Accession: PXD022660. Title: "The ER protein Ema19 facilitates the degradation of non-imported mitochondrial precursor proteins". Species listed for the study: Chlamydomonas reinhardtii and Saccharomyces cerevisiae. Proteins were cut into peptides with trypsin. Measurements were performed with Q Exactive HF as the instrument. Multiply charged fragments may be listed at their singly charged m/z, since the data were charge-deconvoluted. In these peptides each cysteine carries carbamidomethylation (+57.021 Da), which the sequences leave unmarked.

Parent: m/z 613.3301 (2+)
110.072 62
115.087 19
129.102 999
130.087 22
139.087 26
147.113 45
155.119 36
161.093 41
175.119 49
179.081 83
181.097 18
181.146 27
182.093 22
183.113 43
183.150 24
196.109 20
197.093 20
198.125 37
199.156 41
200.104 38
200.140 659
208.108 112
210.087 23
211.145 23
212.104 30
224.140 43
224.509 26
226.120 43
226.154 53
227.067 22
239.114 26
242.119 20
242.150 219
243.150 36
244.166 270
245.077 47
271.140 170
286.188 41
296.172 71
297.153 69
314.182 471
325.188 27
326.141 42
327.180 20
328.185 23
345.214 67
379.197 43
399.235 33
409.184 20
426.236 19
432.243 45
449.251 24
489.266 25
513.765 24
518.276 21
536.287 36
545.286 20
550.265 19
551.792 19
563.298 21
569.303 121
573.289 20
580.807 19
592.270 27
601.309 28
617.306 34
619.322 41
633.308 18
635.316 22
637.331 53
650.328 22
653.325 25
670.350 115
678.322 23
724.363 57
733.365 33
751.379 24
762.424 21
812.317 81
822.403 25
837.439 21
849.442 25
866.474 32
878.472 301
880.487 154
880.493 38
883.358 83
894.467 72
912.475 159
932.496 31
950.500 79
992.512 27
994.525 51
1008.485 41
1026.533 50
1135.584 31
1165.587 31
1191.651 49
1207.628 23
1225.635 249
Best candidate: KANELPQPSNK
Assignment confidence: likely
Lower-ranked matches: AKNELPQPSNK, long shot
Matched peaks for the first candidate:
- 129.102: y1-H2O
- 200.140: b2
- 314.182: b3
- 878.472: b8
- 912.475: y8
- 670.350: y6
- 894.467: y8-H2O
- 296.172: b3-H2O
- 297.153: b3-NH3
- 1026.533: y9
- 147.113: y1
- 183.113: b2-NH3
- 286.188: a3
- 653.325: y6-NH3
- 513.765: y9^2
- 130.087: y1-NH3
- 327.180: b6^2